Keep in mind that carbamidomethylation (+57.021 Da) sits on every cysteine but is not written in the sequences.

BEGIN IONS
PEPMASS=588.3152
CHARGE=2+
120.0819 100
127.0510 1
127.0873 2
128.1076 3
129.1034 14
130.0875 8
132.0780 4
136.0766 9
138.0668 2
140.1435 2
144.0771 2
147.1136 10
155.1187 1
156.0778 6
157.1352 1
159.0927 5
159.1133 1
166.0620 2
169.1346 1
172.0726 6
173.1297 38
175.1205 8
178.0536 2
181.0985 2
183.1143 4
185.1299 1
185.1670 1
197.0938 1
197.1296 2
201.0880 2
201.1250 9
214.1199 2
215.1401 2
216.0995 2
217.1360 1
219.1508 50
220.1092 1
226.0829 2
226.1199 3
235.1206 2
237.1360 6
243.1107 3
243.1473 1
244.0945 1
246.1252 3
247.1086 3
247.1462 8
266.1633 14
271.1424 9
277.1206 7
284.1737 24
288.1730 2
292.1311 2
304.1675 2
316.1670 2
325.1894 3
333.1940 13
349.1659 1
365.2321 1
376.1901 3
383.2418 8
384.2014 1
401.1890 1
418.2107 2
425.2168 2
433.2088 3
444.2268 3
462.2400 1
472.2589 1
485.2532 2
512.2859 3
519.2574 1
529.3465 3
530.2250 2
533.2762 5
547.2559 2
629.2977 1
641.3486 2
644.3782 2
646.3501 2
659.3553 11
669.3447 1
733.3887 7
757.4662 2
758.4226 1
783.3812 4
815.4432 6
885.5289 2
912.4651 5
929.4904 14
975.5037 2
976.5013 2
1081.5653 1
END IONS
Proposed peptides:
1. FVNGVFEVHK - secure
Mods: none
Calculated mass: 1174.6135 Da
Error: +2.0 ppm
Intensity explained: 64%
Cleavages seen: 8 of 9
Source protein: Gamma-interferon-inducible protein 16 (IFI16, Q16666)
Residues: 686-695
Species: Homo sapiens
Termini: one end was not made by the enzyme
Peak identities: y1+ = 147.11, y2+ = 284.17, y3+ = 383.24, y4+ = 512.29, y5+ = 659.36, y6+ = 758.42, y7+ = 815.44, y8+ = 929.49, b2+ = 247.15, b4+ = 418.21, y1-H2O+ = 129.10, y1-NH3+ = 130.09, y2-H2O+ = 266.16, y3-H2O+ = 365.23, y5-H2O+ = 641.35, y8-NH3+ = 912.47, b4-NH3+ = 401.19, a2+ = 219.15, a3+ = 333.19, NG-CO internal = 144.08, NG internal = 172.07, VN internal = 214.12, VH internal = 237.14, VNG internal = 271.14, FE internal = 277.12, GVF internal = 304.17, VFE internal = 376.19, GVFE internal = 433.21, imm F = 120.08

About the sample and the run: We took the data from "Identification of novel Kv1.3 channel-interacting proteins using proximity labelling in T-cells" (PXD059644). Organism: Homo sapiens. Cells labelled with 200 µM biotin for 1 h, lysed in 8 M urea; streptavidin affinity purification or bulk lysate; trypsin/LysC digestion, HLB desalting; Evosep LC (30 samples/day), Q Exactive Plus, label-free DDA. Conditions of this sample: strain: Jurkat clone E6-1; material: cells; medium: RPMI-1640 with 10% FBS. Proteolysis: trypsin. Multiply charged fragments may be listed at their singly charged m/z, since the data were charge-deconvoluted.